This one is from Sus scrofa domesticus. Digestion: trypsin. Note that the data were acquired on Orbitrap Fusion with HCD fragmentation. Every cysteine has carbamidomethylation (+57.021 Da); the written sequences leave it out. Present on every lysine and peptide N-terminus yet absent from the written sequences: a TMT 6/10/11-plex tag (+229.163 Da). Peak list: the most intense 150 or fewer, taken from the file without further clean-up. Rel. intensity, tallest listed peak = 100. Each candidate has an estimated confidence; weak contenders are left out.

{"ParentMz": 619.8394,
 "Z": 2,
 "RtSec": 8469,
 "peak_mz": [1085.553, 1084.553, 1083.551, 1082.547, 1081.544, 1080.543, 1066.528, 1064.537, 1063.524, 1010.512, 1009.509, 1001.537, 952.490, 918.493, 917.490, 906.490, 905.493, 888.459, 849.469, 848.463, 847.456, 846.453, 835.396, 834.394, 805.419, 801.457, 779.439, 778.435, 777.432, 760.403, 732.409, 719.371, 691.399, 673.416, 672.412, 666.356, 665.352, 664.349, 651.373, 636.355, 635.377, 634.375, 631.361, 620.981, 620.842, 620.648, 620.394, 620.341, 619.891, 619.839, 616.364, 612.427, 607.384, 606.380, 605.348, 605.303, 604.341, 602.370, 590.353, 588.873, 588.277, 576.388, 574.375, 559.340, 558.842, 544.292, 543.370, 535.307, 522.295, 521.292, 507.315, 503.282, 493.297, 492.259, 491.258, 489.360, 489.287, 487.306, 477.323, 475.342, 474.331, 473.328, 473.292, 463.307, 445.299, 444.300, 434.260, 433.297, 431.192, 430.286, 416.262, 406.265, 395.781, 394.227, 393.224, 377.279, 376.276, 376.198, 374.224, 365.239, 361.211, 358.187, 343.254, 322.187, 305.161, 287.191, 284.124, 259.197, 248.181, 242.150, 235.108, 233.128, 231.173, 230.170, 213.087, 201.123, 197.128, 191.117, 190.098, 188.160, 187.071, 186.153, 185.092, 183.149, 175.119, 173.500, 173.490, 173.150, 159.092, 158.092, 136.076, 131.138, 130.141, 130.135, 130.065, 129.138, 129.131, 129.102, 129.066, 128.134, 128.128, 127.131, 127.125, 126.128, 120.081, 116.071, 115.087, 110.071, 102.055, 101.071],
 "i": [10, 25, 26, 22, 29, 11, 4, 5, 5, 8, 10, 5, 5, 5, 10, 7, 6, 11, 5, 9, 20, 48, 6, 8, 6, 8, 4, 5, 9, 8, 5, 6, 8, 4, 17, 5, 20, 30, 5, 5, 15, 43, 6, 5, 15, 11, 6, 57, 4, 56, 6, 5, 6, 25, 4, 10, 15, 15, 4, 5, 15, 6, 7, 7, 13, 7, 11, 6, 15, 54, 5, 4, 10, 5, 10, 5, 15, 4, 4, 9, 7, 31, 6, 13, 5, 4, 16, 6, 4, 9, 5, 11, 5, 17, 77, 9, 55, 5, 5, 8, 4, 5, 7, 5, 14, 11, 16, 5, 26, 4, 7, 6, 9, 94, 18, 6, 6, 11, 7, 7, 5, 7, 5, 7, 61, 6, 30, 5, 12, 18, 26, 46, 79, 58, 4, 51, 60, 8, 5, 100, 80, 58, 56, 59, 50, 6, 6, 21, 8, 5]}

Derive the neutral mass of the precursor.
1237.664 Da, found by subtracting 1.00728 from the m/z and multiplying the difference by 2.

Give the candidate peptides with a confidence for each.
GFSIPDAFR - 99%

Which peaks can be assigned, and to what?
Imm-F 120.08 | reporter 126.13 | reporter 127.13 | reporter 127.13 | reporter 128.13 | reporter 128.13 | reporter 129.13 | reporter 129.14 | reporter 130.14 | reporter 130.14 | reporter 131.14 | y1-17 158.09 | y1 175.12 | whole tag 230.17 | whole tag iso1 231.17 | a1 259.20 | internal PDA 284.12 | b1 287.19 | y2-17 305.16 | y2 322.19 | y3-17 376.20 | y3 393.22 | y3 iso1 394.23 | a2 406.27 | internal PDAF 431.19 | b2 434.26 | a3 493.30 | b3-18 503.28 | b3 521.29 | b3 iso1 522.30 | y5-17 588.28 | y5 605.30 | a4 606.38 | a4 iso1 607.38 | b4-18 616.36 | parent^2+ 619.84 | parent^2+ iso1 620.34 | parent^2+ iso2 620.84 | b4 634.38 | b4 iso1 635.38 | y7 805.42 | b6 846.45 | b6 iso1 847.46 | b6 iso2 848.46 | b6 iso3 849.47 | b7 917.49 | b7 iso1 918.49 | y8 952.49

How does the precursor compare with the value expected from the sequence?
Compared with the calculated m/z (619.8402), the error amounts to -1.3 ppm.

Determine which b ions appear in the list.
b1, b2, b3, b4, b6 and b7.